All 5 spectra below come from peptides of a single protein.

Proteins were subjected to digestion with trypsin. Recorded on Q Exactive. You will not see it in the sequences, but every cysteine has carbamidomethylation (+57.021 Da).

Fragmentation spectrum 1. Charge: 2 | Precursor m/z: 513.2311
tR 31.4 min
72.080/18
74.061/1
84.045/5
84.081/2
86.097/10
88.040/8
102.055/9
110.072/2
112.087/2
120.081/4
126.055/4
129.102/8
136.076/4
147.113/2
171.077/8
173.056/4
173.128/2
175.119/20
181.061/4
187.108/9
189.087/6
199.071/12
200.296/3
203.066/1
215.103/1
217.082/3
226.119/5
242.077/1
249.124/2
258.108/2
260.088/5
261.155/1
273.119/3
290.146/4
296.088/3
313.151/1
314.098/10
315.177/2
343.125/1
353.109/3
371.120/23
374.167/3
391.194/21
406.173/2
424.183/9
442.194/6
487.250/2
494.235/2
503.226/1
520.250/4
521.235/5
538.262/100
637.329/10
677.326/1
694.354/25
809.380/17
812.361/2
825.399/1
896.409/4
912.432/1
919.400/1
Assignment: ESDGVFTDR, confident, 99%
Explained peaks: 538.262 = y(4); 694.354 = y(6); 371.120 = b(4)-H2O; 391.194 = y(3); 175.119 = y(1); 72.080 = imm. V; 809.380 = y(7); 199.071 = b(2)-H2O; 637.329 = y(5); 314.098 = b(3)-H2O; 102.055 = a(1); 88.040 = imm. D; 189.087 = a(2); 521.235 = y(4)-NH3; 260.088 = int(SDG); 84.045 = imm. E-H2O; 520.250 = y(4)-H2O; 290.146 = y(2); 120.081 = imm. F; 896.409 = y(8); 173.056 = int(DG); 273.119 = y(2)-NH3; 217.082 = b(2); 374.167 = y(3)-NH3; 112.087 = imm. R-NH3; 249.124 = int(FT); 242.077 = int(SDG-H2O); 203.066 = int(SD); 677.326 = y(6)-NH3; 74.061 = imm. T

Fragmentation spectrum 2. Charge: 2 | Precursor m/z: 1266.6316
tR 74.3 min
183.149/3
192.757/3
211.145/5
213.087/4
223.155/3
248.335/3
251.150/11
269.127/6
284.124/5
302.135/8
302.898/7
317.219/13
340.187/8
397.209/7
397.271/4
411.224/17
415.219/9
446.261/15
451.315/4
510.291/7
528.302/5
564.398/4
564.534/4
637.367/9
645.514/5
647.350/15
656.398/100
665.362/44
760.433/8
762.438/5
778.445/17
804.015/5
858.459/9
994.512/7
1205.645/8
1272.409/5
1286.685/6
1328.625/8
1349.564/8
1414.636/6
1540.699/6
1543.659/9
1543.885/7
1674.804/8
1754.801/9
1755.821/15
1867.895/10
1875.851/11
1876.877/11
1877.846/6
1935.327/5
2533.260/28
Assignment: ETALLHISEMSDSFISDPLEAVK, confident, 99%
Explained peaks: 656.398 = y(6); 665.362 = b(6); 778.445 = b(7); 411.224 = int(PLEA); 446.261 = y(4); 647.350 = b(6)-H2O; 317.219 = y(3); 1876.877 = b(17); 251.150 = int(LH); 1867.895 = y(17); 637.367 = a(6); 1754.801 = y(16); 858.459 = y(8); 415.219 = b(4); 340.187 = int(PLE); 1205.645 = y(11); 302.135 = b(3); 760.433 = b(7)-H2O; 1674.804 = b(15); 397.209 = b(4)-H2O; 510.291 = b(5)-H2O; 994.512 = b(9); 284.124 = b(3)-H2O; 528.302 = b(5); 211.145 = int(PL); 213.087 = b(2)-H2O; 183.149 = int(PL-CO); 223.155 = int(LH-CO)

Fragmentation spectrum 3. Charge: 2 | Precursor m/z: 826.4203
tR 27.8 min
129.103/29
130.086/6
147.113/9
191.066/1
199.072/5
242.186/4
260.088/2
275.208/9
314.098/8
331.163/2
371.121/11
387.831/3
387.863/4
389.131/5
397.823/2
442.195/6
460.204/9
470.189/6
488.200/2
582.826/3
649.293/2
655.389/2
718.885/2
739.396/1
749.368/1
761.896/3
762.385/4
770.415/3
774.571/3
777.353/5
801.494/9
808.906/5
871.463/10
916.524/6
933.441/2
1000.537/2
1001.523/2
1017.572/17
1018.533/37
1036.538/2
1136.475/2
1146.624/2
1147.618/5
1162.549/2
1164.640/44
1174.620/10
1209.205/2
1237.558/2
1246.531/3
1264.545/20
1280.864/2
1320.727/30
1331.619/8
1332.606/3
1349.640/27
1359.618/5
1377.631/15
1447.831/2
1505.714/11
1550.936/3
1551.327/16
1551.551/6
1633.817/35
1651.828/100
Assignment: ESDGVFTDREQLKK, confident, 99%
Explained peaks: 1651.828 = prec; 1164.640 = y(9); 1320.727 = y(11); 129.103 = y(1)-H2O; 1349.640 = a(12); 1264.545 = b(11); 1017.572 = y(8); 1377.631 = b(12); 1505.714 = b(13); 371.121 = b(4)-H2O; 147.113 = y(1); 801.494 = y(6); 460.204 = a(5); 275.208 = y(2); 314.098 = b(3)-H2O; 916.524 = y(7); 130.086 = y(1)-NH3; 470.189 = b(5)-H2O; 1359.618 = b(12)-H2O; 389.131 = b(4); 1147.618 = y(9)-NH3; 199.072 = b(2)-H2O; 1246.531 = b(11)-H2O; 761.896 = y(13)(2+); 582.826 = y(9)(2+); 1000.537 = y(8)-NH3; 488.200 = b(5); 1146.624 = y(9)-H2O; 260.088 = int(SDG)

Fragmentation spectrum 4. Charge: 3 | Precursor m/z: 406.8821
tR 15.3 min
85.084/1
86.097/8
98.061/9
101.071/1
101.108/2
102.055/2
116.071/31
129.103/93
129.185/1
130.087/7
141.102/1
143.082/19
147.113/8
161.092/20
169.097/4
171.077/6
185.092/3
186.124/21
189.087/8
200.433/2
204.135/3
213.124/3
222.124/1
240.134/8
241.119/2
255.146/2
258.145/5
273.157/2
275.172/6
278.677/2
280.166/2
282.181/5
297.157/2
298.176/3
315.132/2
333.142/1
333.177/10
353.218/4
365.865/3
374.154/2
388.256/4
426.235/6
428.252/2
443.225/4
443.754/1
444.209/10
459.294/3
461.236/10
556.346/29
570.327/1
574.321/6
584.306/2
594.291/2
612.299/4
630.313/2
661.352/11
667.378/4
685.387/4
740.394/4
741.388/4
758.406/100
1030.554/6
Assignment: STSGKPSIQGEK, confident, 99%
Explained peaks: 758.406 = b(8); 129.103 = y(1)-H2O; 186.124 = int(GK); 161.092 = a(2); 661.352 = y(6); 461.236 = b(5); 444.209 = b(5)-NH3; 333.177 = y(3); 189.087 = b(2); 86.097 = imm. L/I; 147.113 = y(1); 130.087 = y(1)-NH3; 574.321 = y(5); 171.077 = b(2)-H2O; 1030.554 = y(10); 258.145 = y(2)-H2O; 740.394 = b(8)-H2O; 443.225 = b(5)-H2O; 612.299 = int(PSIQGE); 298.176 = int(PSI); 185.092 = int(PS); 102.055 = imm. E; 315.132 = b(4)-H2O; 255.146 = int(SGK-H2O); 280.166 = int(PSI-H2O); 273.157 = int(SGK); 101.108 = imm. K; 101.071 = imm. Q; 443.754 = y(8)(2+); 333.142 = b(4)
Likely co-fragmented peptide: KEPALAGK, charge 2, m/z 407.24; its peaks: 204.135 = y(2); 275.172 = y(3); 388.256 = y(4); 426.235 = b(4); 459.294 = y(5); 556.346 = y(6); 667.378 = b(7); 685.387 = y(7)

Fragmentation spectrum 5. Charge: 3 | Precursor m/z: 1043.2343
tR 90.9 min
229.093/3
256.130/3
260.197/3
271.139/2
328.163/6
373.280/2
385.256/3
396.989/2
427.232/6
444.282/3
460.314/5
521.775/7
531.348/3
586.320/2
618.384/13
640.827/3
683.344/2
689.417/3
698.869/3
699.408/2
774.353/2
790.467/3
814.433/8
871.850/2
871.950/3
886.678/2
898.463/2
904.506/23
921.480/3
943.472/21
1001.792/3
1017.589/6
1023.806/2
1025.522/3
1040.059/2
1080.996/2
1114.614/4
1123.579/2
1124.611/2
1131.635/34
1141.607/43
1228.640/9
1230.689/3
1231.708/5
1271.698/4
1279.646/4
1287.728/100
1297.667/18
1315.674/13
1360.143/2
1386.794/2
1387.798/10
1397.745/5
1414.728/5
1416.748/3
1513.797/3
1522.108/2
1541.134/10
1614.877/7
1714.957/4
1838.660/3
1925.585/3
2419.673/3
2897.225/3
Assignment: KLSEQLDEVVSSVVNNVGVNLNTASASLLK, confident, 99%
Explained peaks: 1287.728 = y(13); 1141.607 = b(10); 1131.635 = y(11); 904.506 = y(9); 943.472 = b(8); 1297.667 = b(12)-H2O; 618.384 = y(6); 1315.674 = b(12); 1228.640 = b(11); 814.433 = b(7); 1614.877 = y(16); 521.775 = b(9)(2+); 328.163 = int(VNN); 427.232 = int(VVNN); 1017.589 = y(10); 460.314 = y(4); 1414.728 = b(13); 1114.614 = y(11)-NH3; 1271.698 = y(25)(2+); 790.467 = y(8); 1513.797 = b(14); 689.417 = y(7); 229.093 = int(NN); 698.869 = b(13)-H2O(2+); 260.197 = y(2); 531.348 = y(5); 1025.522 = b(9)-NH3; 1230.689 = y(12); 586.320 = b(5); 1386.794 = y(14); 271.139 = int(NVG); 699.408 = b(6); 373.280 = y(3)

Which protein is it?
RNA-binding transcriptional accessory protein (FUT82_00330, A0A0B7GXM5, Treponema phagedenis).

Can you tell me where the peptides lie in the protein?
KLSEQLDEVVSSVVNNVGVNLNTASASLLK (479-508), ESDGVFTDR (526-534), ESDGVFTDREQLKK (526-539), ETALLHISEMSDSFISDPLEAVK (668-690), STSGKPSIQGEK (747-758).

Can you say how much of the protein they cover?
Residue count: 79 covered of 800 total (10%).